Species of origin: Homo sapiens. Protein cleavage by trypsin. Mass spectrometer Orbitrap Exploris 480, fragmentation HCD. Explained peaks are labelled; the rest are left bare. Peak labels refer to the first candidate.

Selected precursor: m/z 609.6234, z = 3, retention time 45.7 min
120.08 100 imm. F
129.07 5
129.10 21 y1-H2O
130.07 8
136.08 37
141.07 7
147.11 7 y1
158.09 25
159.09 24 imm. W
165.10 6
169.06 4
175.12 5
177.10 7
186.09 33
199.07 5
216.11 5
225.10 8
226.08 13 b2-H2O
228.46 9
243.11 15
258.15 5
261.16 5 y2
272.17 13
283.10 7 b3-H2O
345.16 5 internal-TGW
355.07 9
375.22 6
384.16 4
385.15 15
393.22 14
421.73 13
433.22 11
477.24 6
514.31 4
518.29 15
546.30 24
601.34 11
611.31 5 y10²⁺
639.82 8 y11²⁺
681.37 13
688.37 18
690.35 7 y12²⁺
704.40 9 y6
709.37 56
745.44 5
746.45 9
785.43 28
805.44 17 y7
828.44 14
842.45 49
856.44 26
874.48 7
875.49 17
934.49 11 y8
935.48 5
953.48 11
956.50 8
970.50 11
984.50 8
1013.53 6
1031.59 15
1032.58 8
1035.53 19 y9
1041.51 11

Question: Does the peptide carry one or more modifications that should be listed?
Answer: Modifications to report: none.

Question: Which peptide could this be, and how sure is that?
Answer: ENGFTGWTETSVKENK
Assignment confidence: 99%
Probably mixed in: RFELYFQGPSSNKPR (3+, m/z 609.32): 175.12: y1 | 272.17: y2 | 433.22: b3 | 514.31: y4 | 546.30: b4 | 601.34: y5 | 688.37: y6 | 709.37: b5 | 785.43: y7 | 842.45: y8 | 856.44: b6 | 970.50: y9 | 984.50: b7 | 1041.51: b8